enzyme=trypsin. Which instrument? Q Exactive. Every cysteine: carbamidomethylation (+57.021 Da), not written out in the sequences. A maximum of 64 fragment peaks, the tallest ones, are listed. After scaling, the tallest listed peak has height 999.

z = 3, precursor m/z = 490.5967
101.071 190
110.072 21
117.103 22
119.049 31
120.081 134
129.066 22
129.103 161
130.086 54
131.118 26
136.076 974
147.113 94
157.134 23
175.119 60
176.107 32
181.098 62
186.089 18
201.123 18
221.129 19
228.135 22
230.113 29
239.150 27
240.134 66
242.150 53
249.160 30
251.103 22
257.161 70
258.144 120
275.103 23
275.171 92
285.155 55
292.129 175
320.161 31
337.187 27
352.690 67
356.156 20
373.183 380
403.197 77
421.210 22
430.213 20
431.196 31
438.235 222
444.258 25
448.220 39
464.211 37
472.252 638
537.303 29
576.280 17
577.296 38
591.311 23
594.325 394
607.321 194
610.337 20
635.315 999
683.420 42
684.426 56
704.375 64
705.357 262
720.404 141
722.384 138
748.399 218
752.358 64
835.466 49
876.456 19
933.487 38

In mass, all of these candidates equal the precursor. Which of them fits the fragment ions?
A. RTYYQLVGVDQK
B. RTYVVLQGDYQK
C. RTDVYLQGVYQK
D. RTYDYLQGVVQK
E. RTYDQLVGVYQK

(C)

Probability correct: 0.99
Matched peaks:
imm(Q) 101.07
y1-H2O 129.10
y1-NH3 130.09
imm(Y) 136.08
y1 147.11
internal-QG 186.09
internal-LQ 242.15
y2-H2O 257.16
y2-NH3 258.14
y2 275.17
internal-QGV 285.16
internal-YQ 292.13
internal-GVY 320.16
b3-NH3 356.16
b3 373.18
y3-NH3 421.21
y3 438.24
a4 444.26
internal-QGVY 448.22
b4 472.25
y4 537.30
y5-NH3 577.30
y5 594.33
a5 607.32
b5 635.32
y6-NH3 705.36
a6 720.40
y6 722.38
b6 748.40
y7 835.47
b7 876.46
b8 933.49